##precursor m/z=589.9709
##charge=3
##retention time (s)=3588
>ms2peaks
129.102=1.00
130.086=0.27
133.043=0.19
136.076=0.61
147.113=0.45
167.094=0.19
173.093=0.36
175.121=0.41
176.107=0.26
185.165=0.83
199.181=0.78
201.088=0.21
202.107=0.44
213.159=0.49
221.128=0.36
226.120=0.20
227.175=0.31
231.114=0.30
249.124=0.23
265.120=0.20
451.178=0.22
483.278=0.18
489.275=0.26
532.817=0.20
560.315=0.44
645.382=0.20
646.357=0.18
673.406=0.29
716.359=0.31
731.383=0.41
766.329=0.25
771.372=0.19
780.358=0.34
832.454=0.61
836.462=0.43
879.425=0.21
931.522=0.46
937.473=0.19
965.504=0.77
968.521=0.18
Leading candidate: ILAGDKNYITM[+15.9949]DELR [possible, 60%]
Fragment annotation: {"Y immonium": 136.076, "y1": 175.121, "a2": 199.181, "b2": 227.175, "y6-CH4SO": 716.359, "y13^2+": 771.372, "y6": 780.358}

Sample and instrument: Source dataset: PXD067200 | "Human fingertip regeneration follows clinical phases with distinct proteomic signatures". Source organism: Homo sapiens. Human fingertip amputations were treated with a silicone finger cap with a reservoir from which wound fluid was collected at regular intervals during regeneration. Wound fluid proteomes were profiled by gel-based LC-MS/MS to characterize four clinically defined regeneration phases (coagulation, hypergranulation, proliferation, epithelialization). Each wound fluid sample was separated on a gel and cut into several regions that were measured separately. Conditions of this sample: material: wound fluid; clinical group: fingertip amputation wound; treatment: silicone finger cap. Proteolysis: trypsin. The mass spectrometer used for acquisition was Q Exactive HF.